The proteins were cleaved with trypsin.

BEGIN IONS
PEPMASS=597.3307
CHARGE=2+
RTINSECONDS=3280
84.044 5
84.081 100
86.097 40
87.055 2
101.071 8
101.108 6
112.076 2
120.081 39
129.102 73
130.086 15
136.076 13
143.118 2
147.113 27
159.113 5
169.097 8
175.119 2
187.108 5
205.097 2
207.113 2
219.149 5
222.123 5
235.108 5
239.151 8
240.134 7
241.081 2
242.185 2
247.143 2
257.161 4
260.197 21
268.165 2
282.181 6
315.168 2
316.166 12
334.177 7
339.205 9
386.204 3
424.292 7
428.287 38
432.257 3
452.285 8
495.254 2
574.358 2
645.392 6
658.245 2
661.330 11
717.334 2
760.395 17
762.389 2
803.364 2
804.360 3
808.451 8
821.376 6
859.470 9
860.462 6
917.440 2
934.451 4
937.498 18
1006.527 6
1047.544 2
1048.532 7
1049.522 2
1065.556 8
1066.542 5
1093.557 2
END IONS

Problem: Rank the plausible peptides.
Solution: KQEYANSLLK
Confidence in the match: secure
Not ruled out: none

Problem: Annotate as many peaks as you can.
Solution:
m/z 84.08: imm K-17
m/z 129.10: y1-18
m/z 86.10: imm L/I
m/z 147.11: y1
m/z 260.20: y2
m/z 937.50: y8
m/z 130.09: y1-17
m/z 136.08: imm Y
m/z 239.15: b2-18
m/z 808.45: y7
m/z 1065.56: y9
m/z 101.07: imm Q
m/z 1048.53: y9-17
m/z 240.13: b2-17
m/z 821.38: b7
m/z 645.39: y6
m/z 101.11: a1
m/z 84.04: imm E-18
m/z 257.16: b2
m/z 386.20: b3
m/z 804.36: b7-17
m/z 1047.54: b9
m/z 917.44: b8-17
m/z 242.19: y2-18
m/z 574.36: y5
m/z 87.06: imm N
m/z 803.36: b7-18
m/z 315.17: NSL internal
Probable second peptide in the scan: VSFVVNDREK [z=2] - b2 187.11, b3 334.18, y3 432.26, y5 661.33, y6 760.40, y8 1006.53, y9 1093.56